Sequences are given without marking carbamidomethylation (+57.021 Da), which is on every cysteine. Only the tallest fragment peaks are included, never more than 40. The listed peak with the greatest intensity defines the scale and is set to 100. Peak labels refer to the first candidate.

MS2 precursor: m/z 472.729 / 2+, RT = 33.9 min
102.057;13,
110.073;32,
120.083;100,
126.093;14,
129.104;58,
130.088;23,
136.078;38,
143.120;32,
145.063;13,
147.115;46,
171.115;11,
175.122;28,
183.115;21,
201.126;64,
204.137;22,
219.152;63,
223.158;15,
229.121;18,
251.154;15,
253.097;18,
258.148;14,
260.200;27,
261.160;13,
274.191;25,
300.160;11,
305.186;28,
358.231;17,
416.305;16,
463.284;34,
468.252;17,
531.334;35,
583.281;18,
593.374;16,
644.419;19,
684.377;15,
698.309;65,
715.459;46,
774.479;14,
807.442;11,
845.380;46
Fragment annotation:
Imm-F: 120.08
y1-H2O: 129.10
y1-NH3: 130.09
Imm-Y: 136.08
y1: 147.12
y2: 204.14
a2: 219.15
y3: 305.19
y4: 468.25
y5: 583.28
y6: 698.31
y7: 845.38
Putative IDs: {"VFDDYTGK": "99%"}
Formula: C43H61N9O15 | Monoisotopic mass: 943.4287 Da | Bonds covered: 7 of 7 | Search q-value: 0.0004 | Protein match: ATP phosphoribosyltransferase regulatory subunit (hisZ, A0A2X0QJT4) | Residues: 108-115 | Precursor neutral mass: 943.443 Da | Order not shown by the fragments: none

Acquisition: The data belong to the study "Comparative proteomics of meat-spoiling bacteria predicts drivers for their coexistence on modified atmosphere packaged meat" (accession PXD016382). Recorded for this sample: material: bacterial cells; medium: meat simulation medium; time: exponential growth phase. Cleavage enzyme: trypsin. Run on Q Exactive HF-X, fragmented with HCD.